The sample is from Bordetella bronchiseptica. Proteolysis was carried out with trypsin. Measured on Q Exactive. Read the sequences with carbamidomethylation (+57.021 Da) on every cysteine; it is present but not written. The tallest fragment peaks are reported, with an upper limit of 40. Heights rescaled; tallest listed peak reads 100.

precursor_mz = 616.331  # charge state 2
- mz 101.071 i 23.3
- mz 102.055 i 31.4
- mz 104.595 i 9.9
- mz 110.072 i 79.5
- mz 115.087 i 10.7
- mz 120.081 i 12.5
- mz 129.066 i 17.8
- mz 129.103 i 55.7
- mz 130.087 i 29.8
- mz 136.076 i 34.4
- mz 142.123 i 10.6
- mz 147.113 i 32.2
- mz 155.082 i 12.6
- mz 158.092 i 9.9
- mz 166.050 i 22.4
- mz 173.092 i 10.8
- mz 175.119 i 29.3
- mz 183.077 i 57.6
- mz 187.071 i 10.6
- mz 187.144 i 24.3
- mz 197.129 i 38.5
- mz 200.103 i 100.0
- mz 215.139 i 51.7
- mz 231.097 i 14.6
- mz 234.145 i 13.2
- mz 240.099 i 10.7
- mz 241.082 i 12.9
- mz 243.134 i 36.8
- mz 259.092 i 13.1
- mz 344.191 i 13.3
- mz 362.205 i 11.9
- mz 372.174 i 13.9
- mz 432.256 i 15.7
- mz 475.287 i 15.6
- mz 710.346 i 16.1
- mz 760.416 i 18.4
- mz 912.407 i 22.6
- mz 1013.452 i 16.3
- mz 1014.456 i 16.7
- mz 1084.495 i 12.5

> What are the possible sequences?
LTEQGEVIQSK - 0.99

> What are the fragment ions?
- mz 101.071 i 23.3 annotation immonium Q
- mz 102.055 i 31.4 annotation immonium E
- mz 104.595 i 9.9 annotation n/a
- mz 110.072 i 79.5 annotation n/a
- mz 115.087 i 10.7 annotation n/a
- mz 120.081 i 12.5 annotation n/a
- mz 129.066 i 17.8 annotation n/a
- mz 129.103 i 55.7 annotation y1-H2O
- mz 130.087 i 29.8 annotation y1-NH3
- mz 136.076 i 34.4 annotation n/a
- mz 142.123 i 10.6 annotation n/a
- mz 147.113 i 32.2 annotation y1
- mz 155.082 i 12.6 annotation n/a
- mz 158.092 i 9.9 annotation n/a
- mz 166.050 i 22.4 annotation n/a
- mz 173.092 i 10.8 annotation n/a
- mz 175.119 i 29.3 annotation n/a
- mz 183.077 i 57.6 annotation n/a
- mz 187.071 i 10.6 annotation n/a
- mz 187.144 i 24.3 annotation a2
- mz 197.129 i 38.5 annotation b2-H2O
- mz 200.103 i 100.0 annotation n/a
- mz 215.139 i 51.7 annotation b2
- mz 231.097 i 14.6 annotation n/a
- mz 234.145 i 13.2 annotation y2
- mz 240.099 i 10.7 annotation n/a
- mz 241.082 i 12.9 annotation n/a
- mz 243.134 i 36.8 annotation n/a
- mz 259.092 i 13.1 annotation n/a
- mz 344.191 i 13.3 annotation y3-H2O
- mz 362.205 i 11.9 annotation y3
- mz 372.174 i 13.9 annotation n/a
- mz 432.256 i 15.7 annotation n/a
- mz 475.287 i 15.6 annotation y4
- mz 710.346 i 16.1 annotation n/a
- mz 760.416 i 18.4 annotation y7
- mz 912.407 i 22.6 annotation n/a
- mz 1013.452 i 16.3 annotation n/a
- mz 1014.456 i 16.7 annotation n/a
- mz 1084.495 i 12.5 annotation n/a

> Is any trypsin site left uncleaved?
None were missed.

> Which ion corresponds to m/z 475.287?
The peak at m/z 475.287 is y4: the last 4 residues (IQSK), charge 1+.